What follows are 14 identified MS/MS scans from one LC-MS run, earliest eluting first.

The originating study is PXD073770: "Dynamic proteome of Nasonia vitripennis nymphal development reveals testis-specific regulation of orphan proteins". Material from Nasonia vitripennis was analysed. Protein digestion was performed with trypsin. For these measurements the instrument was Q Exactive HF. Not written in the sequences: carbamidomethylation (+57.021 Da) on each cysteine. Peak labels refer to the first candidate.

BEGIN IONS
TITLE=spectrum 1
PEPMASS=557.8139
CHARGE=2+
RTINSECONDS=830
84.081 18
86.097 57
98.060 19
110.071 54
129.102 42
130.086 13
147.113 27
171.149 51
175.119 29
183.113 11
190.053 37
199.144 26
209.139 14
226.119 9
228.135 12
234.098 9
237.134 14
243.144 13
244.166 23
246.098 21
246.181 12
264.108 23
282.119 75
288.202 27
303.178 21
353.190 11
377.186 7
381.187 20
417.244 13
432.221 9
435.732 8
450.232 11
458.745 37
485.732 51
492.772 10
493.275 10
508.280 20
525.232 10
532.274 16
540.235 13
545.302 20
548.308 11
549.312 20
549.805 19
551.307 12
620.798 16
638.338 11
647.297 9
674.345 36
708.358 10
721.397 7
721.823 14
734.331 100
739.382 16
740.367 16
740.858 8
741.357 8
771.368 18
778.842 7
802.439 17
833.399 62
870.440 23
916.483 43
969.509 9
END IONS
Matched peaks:
y1	175.12
y2	303.18
y3	432.22
y4	545.30
y5	674.35
y6	802.44
y7	916.48
y7^2	458.75
y8^2	508.28
b2	199.14
y7-NH3^2	450.23
a2	171.15
Imm-K-NH3	84.08
Imm-L/I	86.10
Top candidate: VVNKELEQR - very high
Formula: C47H83N15O16
Intensity explained: 28%
Bond coverage: 8 of 8
Taxon: Nasonia vitripennis
Order taken from the database: none
Probable second peptide in the scan: GSHVSDDEIR, charge 2, m/z 557.76; its peaks: b3 282.12, y2 288.20, b4 381.19, y3 417.24, y4 532.27, y5 647.30, y6 734.33, y7 833.40

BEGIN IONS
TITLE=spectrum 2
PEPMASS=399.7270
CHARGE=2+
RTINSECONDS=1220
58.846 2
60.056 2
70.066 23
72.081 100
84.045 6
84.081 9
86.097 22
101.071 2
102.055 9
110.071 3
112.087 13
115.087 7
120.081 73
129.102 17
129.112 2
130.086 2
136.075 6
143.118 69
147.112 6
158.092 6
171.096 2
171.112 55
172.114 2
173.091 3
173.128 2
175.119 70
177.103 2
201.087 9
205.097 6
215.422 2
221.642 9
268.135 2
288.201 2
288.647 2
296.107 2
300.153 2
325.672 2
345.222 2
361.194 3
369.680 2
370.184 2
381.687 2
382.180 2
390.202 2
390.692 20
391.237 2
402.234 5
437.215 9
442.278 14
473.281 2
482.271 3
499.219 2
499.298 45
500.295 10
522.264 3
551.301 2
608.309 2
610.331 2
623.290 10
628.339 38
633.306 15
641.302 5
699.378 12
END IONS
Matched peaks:
y1	175.12
y2	288.20
y3	345.22
y4	442.28
y4^2	221.64
y5	499.30
y6	628.34
y7	699.38
b2	171.11
b3	300.15
y1-NH3	158.09
y5-NH3	482.27
y6-H2O	610.33
a2	143.12
AE-CO internal	173.09
AE internal	201.09
Imm-P	70.07
Imm-V	72.08
Imm-E-H2O	84.05
Imm-L/I	86.10
Imm-E	102.06
Imm-R-NH3	112.09
Imm-R	129.11
b2 iso1	172.11
Top candidate: VAEGPGLR - very high
Formula: C34H59N11O11
Intensity explained: 67%
Bond coverage: 7 of 7
Order taken from the database: none

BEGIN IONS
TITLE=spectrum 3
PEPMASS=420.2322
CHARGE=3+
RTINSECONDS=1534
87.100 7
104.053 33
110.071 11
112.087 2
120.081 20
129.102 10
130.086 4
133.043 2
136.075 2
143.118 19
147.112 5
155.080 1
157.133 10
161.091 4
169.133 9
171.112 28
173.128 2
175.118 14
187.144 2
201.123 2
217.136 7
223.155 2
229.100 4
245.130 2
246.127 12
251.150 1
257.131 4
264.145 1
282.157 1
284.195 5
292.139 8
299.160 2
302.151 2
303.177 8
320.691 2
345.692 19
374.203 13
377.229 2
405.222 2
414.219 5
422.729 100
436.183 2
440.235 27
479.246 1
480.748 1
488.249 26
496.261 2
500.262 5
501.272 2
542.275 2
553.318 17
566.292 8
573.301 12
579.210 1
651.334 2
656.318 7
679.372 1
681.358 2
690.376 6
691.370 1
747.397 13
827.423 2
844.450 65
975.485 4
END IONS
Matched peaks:
y1	175.12
y2	303.18
y3	440.24
y4	553.32
y5	690.38
y5^2	345.69
y6	747.40
y6^2	374.20
y7	844.45
y7^2	422.73
y8	975.49
y8^2	488.25
y10^2	573.30
b2	171.11
b3	284.20
y7-NH3	827.42
y7-NH3^2	414.22
a2	143.12
PG internal	155.08
IM-CO internal	217.14
HI-CO internal	223.16
MP internal	229.10
IM internal	245.13
HI internal	251.15
PGH internal	292.14
GIM internal	302.15
PGHI internal	405.22
Imm-M	104.05
Imm-H	110.07
Imm-R-NH3	112.09
Top candidate: IGIMPGHIHQR - very high
Formula: C55H91N19O13S
Intensity explained: 77%
Bond coverage: 10 of 10
Taxon: Nasonia vitripennis
Order taken from the database: none

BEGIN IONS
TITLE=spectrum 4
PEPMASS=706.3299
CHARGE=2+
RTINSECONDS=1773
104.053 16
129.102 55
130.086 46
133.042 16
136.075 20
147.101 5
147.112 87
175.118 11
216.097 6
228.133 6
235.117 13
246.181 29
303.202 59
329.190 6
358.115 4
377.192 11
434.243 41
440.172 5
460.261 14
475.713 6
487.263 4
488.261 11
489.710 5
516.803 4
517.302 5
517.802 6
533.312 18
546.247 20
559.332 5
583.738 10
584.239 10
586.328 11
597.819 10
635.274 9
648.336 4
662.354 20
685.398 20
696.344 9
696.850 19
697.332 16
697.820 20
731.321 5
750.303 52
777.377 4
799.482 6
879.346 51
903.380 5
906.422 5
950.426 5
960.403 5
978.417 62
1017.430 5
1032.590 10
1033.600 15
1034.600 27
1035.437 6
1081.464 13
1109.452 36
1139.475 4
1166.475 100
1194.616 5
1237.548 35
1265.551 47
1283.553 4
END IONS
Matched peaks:
y1	147.11
y2	246.18
y3	303.20
y4	434.24
y5	533.31
y6	662.35
y7	777.38
y8	906.42
b3	377.19
b5	635.27
b6	750.30
b7	879.35
b7^2	440.17
b8	978.42
b8^2	489.71
b9	1109.45
b10	1166.48
b10^2	583.74
b11	1265.55
y1-H2O	129.10
y1-NH3	130.09
b8-H2O	960.40
a8	950.43
a9	1081.46
a11	1237.55
parent-H2O^2	697.33
parent-NH3^2	697.82
Imm-M	104.05
Imm-Y	136.08
b10^2 iso1	584.24
Top candidate: YGREEDEVMGVK - very high
Formula: C59H94N16O22S
Intensity explained: 75%
Bond coverage: 9 of 11
Taxon: Nasonia vitripennis
Order taken from the database: Y1-R3

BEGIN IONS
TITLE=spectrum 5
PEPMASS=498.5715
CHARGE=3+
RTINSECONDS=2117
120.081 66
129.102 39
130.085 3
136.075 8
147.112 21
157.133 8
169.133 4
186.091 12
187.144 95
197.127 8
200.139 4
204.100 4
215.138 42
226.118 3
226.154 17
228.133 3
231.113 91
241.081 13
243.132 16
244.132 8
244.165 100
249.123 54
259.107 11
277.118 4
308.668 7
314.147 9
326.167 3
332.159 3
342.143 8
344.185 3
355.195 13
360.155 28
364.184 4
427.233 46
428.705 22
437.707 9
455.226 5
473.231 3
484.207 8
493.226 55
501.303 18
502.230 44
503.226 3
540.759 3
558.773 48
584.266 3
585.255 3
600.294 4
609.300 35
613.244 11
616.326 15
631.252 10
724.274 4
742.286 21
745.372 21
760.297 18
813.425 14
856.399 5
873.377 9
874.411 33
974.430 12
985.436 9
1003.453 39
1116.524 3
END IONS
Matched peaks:
y1	147.11
y2	244.17
y4	501.30
y5	616.33
y5^2	308.67
y6	745.37
y7	874.41
y7^2	437.71
y8	1003.45
y8^2	502.23
y9^2	558.77
y10^2	609.30
b2	277.12
y1-H2O	129.10
y1-NH3	130.09
y2-H2O	226.15
y3-H2O	355.20
y6-H2O^2	364.18
y7-H2O	856.40
y7-H2O^2	428.71
y8-H2O	985.44
y8-H2O^2	493.23
y10-H2O^2	600.29
b2-H2O	259.11
b3-H2O	360.16
a2	249.12
TL-CO internal	187.14
TL-H2O internal	197.13
TL internal	215.14
LE internal	243.13
Imm-F	120.08
Top candidate: EFTLEEEDKEPK - very high
Formula: C65H100N14O26
Intensity explained: 71%
Bond coverage: 9 of 11
Order taken from the database: E1-F2, K9-E10

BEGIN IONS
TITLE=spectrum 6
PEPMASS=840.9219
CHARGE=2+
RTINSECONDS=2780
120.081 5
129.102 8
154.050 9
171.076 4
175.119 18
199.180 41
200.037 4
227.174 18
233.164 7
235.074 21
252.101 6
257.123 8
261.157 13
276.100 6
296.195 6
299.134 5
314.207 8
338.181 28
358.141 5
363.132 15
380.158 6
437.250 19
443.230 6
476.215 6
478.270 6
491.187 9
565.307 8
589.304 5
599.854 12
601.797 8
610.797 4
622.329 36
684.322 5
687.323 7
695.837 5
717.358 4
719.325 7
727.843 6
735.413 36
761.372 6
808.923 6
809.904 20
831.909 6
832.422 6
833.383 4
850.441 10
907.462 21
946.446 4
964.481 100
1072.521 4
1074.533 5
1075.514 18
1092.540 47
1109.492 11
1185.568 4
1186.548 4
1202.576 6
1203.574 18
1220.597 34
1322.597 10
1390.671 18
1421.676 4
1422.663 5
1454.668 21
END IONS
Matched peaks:
y1	175.12
y2	338.18
y3	437.25
y4	565.31
y5	622.33
y6	735.41
y7	850.44
y8	907.46
y9	964.48
y10	1092.54
y11	1220.60
y11^2	610.80
y12^2	684.32
y13	1454.67
y13^2	727.84
b2	227.17
b3	314.21
b5	589.30
b6	717.36
y10-H2O	1074.53
y10-NH3	1075.51
y11-NH3	1203.57
y11-H2O^2	601.80
y13-CH4SO	1390.67
y13-CH4SO^2	695.84
y13-NH3^2	719.33
b3-H2O	296.20
b4-H2O	443.23
a2	199.18
parent-CH4SO^2	808.92
parent-H2O^2	831.91
SM[+15.9949] internal	235.07
QQ internal	257.12
M[+15.9949]Q internal	276.10
SM[+15.9949]Q internal	363.13
ISM[+15.9949]Q internal	476.22
SM[+15.9949]QQ internal	491.19
Top candidate: IISM[+15.9949]QQGGDLGQVYR - very high
Formula: C71H117N21O24S
Intensity explained: 78%
Bond coverage: 13 of 14
Order taken from the database: none

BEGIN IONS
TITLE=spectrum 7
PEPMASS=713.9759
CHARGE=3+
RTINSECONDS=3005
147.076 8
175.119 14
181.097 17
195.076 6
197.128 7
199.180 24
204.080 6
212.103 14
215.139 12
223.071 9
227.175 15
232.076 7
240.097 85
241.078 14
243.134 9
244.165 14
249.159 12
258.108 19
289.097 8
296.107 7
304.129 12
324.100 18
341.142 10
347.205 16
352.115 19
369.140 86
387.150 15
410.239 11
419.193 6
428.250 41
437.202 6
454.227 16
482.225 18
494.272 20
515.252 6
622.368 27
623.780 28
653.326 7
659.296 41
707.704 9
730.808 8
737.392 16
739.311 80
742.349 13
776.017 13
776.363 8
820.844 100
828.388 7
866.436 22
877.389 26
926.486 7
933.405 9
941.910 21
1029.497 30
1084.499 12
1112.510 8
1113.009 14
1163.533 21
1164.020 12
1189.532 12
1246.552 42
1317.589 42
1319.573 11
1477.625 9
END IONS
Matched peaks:
y1	175.12
y3	347.21
y4	494.27
y5	622.37
y6	737.39
y7	866.44
y8	1029.50
y8^2	515.25
y9	1189.53
y10	1246.55
y10^2	623.78
y11	1317.59
y11^2	659.30
y12	1477.63
y12^2	739.31
y13^2	820.84
y14^2	877.39
y15^2	941.91
b2	258.11
b3	387.15
y12-NH3^2	730.81
y15-NH3^2	933.41
b2-H2O	240.10
b2-NH3	241.08
b3-H2O	369.14
b4-H2O	482.23
CA-CO internal	204.08
EI-CO internal	215.14
CA internal	232.08
EI internal	243.13
CAG internal	289.10
YC-CO internal	296.11
YC internal	324.10
Top candidate: EQEIYCAGCYEDKFATR - very high
Formula: C91H134N24O32S2
Intensity explained: 69%
Bond coverage: 14 of 16
Order taken from the database: E1-Q2, A15-T16

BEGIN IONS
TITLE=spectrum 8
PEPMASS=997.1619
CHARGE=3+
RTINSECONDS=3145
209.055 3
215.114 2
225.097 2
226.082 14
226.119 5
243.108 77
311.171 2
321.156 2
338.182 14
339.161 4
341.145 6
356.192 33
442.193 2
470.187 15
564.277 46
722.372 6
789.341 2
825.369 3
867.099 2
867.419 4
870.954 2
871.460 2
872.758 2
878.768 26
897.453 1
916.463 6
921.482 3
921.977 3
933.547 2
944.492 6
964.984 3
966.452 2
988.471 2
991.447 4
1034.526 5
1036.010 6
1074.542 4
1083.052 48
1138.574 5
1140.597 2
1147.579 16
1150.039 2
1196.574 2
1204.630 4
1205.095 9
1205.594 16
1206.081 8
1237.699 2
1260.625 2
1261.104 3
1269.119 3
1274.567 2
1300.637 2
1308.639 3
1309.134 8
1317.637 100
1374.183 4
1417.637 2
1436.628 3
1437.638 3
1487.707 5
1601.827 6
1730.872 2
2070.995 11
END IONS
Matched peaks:
y2	338.18
y4	564.28
y14^2	870.95
y15^2	921.48
y17^2	1034.53
y18^2	1083.05
y19^2	1147.58
y20^2	1205.10
y21^2	1269.12
y22^2	1317.64
y22^3	878.77
y23^2	1374.18
y23^3	916.46
b2	243.11
b3	356.19
b7	825.37
y2-NH3	321.16
y18-NH3^2	1074.54
y19-H2O^2	1138.57
y20-NH3^2	1196.57
y22-H2O^2	1308.64
y22-NH3^2	1309.13
b2-H2O	225.10
b2-NH3	226.08
a2	215.11
PQ internal	226.12
PQD internal	341.15
PQDE internal	470.19
y14^2 iso1	871.46
y15^2 iso1	921.98
y20^2 iso1	1205.59
Top candidate: NQIPQDEPPETHNESIVIIRDPEYR - high
Formula: C129H201N37O45
Intensity explained: 81%
Bond coverage: 11 of 24
Order taken from the database: N1-Q2, P9-E10, H12-D21, P22-E23, Y24-R25

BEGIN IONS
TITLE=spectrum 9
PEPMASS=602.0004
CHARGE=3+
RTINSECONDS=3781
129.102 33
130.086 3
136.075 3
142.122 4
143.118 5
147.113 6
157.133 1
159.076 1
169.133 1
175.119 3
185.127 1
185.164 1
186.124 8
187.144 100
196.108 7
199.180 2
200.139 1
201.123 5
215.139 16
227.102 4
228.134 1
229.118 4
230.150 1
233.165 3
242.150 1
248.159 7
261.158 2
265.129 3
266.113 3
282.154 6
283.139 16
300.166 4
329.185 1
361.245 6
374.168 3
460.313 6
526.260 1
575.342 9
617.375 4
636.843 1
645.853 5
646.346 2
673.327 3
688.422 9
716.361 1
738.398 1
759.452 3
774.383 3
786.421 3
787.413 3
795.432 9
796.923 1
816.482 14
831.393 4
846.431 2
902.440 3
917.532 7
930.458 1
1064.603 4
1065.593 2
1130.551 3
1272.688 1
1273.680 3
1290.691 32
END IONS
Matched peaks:
y1	147.11
y2	248.16
y3	361.25
y4	460.31
y5	575.34
y6	688.42
y7	759.45
y8	816.48
y9	917.53
y10	1064.60
y12	1290.69
y12^2	645.85
y14^2	738.40
y15^2	795.43
b2	215.14
b3	329.19
y1-H2O	129.10
y1-NH3	130.09
y2-H2O	230.15
y12-H2O	1272.69
y12-NH3	1273.68
y12-H2O^2	636.84
y15-H2O^2	786.42
a2	187.14
AI-CO internal	157.13
TG internal	159.08
AI internal	185.13
GK internal	186.12
IN-CO internal	200.14
ID-CO internal	201.12
PE internal	227.10
IN internal	228.13
ID internal	229.12
GAI internal	242.15
NGK internal	300.17
PEF internal	374.17
Top candidate: TINGKPEFTGAIDVLTK - very high
Formula: C81H134N20O26
Intensity explained: 77%
Bond coverage: 13 of 16
Taxon: Nasonia vitripennis
Order taken from the database: T1-I2, G4-K5, P6-E7

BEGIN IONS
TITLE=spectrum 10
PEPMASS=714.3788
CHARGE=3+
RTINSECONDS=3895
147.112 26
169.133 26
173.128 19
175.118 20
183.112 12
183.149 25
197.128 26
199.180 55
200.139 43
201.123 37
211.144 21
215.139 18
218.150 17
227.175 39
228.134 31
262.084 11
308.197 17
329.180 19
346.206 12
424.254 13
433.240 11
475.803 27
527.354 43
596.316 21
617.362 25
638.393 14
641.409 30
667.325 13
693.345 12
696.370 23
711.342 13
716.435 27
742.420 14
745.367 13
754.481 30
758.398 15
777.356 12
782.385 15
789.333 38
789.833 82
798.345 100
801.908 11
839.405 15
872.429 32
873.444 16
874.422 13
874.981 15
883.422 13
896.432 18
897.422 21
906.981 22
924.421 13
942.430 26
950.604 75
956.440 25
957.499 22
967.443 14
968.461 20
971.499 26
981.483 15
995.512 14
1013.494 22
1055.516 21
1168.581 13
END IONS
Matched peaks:
y1	175.12
y12^2	745.37
y13^2	801.91
y15^2	906.98
y16^2	957.50
b2	228.13
b3	329.18
y15-CH4SO^2	874.98
a2	200.14
Top candidate: NITPILLDQNINNM[+15.9949]DKLR - high
Formula: C91H157N27O30S
Intensity explained: 13%
Bond coverage: 5 of 17
Taxon: Nasonia vitripennis
Order taken from the database: N1-I2, P4-I5, L7-L17

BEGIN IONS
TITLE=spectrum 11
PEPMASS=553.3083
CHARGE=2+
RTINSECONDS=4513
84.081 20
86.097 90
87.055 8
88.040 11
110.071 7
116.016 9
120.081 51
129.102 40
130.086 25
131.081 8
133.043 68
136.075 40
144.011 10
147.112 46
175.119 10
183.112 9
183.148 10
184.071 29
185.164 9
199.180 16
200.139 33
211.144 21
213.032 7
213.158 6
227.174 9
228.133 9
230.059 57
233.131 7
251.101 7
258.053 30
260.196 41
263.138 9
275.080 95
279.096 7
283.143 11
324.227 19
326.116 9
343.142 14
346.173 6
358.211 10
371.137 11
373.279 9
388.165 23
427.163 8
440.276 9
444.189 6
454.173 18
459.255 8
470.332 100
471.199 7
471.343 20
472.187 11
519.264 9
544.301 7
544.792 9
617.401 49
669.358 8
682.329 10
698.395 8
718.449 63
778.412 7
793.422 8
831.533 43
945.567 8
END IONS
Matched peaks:
y1	147.11
y2	260.20
y3	373.28
y4	470.33
y5	617.40
y6	718.45
y7	831.53
y8	945.57
b2	275.08
b3	388.17
y1-H2O	129.10
y1-NH3	130.09
b2-NH3	258.05
b3-NH3	371.14
b4-H2O	471.20
b4-NH3	472.19
a1	133.04
parent-H2O^2	544.30
parent-NH3^2	544.79
PL-CO internal	183.15
LL-CO internal	199.18
NL-CO internal	200.14
PL internal	211.14
LL internal	227.17
NL internal	228.13
PLL internal	324.23
TFP internal	346.17
FPL internal	358.21
Imm-K-NH3	84.08
Imm-L/I	86.10
Imm-N	87.06
Imm-F	120.08
Top candidate: CNLTFPLLK - very high
Formula: C51H84N12O13S
Intensity explained: 71%
Bond coverage: 8 of 8
Order taken from the database: none

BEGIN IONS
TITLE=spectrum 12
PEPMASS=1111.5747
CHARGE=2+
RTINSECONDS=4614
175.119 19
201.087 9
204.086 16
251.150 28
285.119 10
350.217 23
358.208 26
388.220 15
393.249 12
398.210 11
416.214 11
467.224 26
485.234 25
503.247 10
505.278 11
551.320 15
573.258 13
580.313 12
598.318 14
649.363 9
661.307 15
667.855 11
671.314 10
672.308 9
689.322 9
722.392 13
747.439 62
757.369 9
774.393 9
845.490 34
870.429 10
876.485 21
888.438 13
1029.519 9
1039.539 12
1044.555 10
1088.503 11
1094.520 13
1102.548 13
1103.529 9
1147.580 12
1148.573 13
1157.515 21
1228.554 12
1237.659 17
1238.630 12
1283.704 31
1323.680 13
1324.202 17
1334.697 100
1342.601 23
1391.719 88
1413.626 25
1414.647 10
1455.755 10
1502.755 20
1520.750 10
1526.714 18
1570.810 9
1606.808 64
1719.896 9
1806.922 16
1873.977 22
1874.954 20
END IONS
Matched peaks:
y3	393.25
y5	551.32
y7	747.44
y8	876.49
y9	1039.54
y11	1237.66
y12	1334.70
y12^2	667.86
y13	1391.72
y15	1606.81
y16	1719.90
y17	1806.92
b5	416.21
b6	503.25
b10	888.44
y14-NH3	1502.76
b4-H2O	285.12
b6-H2O	485.23
b7-H2O	598.32
b10-H2O	870.43
a5	388.22
Top candidate: GSTGISISQGPPTYEPVSAFVK - very high
Formula: C100H156N24O33
Intensity explained: 46%
Bond coverage: 11 of 21
Taxon: Nasonia vitripennis
Order taken from the database: G1-I5, S8-Q9, P12-T13, P16-V17, S18-A19, F20-K22

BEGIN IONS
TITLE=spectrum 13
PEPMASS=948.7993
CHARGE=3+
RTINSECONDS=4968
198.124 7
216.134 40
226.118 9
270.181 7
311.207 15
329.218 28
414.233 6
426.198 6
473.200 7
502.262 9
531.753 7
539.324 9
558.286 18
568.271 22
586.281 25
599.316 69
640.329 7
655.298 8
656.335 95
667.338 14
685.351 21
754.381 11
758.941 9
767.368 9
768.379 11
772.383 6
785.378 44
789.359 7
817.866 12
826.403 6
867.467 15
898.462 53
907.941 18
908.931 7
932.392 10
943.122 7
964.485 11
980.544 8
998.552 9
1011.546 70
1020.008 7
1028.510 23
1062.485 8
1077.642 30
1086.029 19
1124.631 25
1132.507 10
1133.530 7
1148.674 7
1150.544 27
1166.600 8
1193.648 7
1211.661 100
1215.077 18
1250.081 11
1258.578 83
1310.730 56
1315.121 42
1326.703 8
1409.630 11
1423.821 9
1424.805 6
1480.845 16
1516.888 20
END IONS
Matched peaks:
y8	1062.49
y8^2	531.75
y13^2	826.40
y14^2	907.94
y15^2	964.49
y16^2	1028.51
y17^2	1086.03
y18^2	1150.54
y19^2	1215.08
y20^2	1258.58
y21^2	1315.12
b2	216.13
b3	329.22
b7	789.36
y12-NH3^2	767.37
y16-NH3^2	1020.01
y20-NH3^2	1250.08
b2-H2O	198.12
b3-H2O	311.21
b6-H2O	656.34
parent-NH3^3	943.12
Top candidate: SKISEEDQLYTFILDEEREALCR - high
Formula: C122H194N32O44S
Intensity explained: 37%
Bond coverage: 10 of 22
Order taken from the database: S1-K2, T11-D15, E16-R23
Probable second peptide in the scan: AAEGSGLVSILLEGPPNSGK, charge 2, m/z 948.51; its peaks: b6 473.20, y5 502.26, b7 586.28, y6 599.32, b8 685.35, b9 772.38, y8 785.38, y9 898.46, b11 998.55, y10 1011.55, y11 1124.63, y12 1211.66, y13 1310.73, y14 1423.82

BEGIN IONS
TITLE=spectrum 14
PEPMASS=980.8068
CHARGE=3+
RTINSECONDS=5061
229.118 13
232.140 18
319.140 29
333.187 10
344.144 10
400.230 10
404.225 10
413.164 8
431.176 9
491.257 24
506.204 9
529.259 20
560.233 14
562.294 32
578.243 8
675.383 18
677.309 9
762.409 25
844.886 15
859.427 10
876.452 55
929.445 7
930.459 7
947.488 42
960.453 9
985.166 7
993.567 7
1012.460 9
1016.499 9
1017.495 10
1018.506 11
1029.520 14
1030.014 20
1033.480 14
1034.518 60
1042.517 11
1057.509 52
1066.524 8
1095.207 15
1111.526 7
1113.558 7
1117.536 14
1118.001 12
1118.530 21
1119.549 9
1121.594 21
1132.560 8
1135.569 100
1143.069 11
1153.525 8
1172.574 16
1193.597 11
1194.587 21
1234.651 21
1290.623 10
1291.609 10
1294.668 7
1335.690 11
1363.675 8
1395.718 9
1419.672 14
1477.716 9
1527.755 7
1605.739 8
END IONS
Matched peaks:
y3	333.19
y4	404.23
y5	491.26
y6	562.29
y7	675.38
y8	762.41
y9	876.45
y10	947.49
y11	1034.52
y12	1135.57
y13	1234.65
y14	1335.69
y22^2	1132.56
b2	229.12
b3	344.14
b4	431.18
b5	578.24
b6	677.31
b9	1033.48
b11	1290.62
b12	1419.67
b14	1605.74
y9-NH3	859.43
y10-NH3	930.46
y11-H2O	1016.50
y11-NH3	1017.50
y12-NH3	1118.53
y21-NH3^2	1066.52
b4-H2O	413.16
b5-H2O	560.23
b15-H2O^2	844.89
y11-NH3 iso1	1018.51
Top candidate: DIDSFVDQLKEEGETVTSANSLASAGTR - very high
Formula: C122H198N34O50
Intensity explained: 59%
Bond coverage: 20 of 27
Taxon: Nasonia vitripennis
Order taken from the database: D1-I2, D7-L9, K10-E11, G13-E14, G26-R28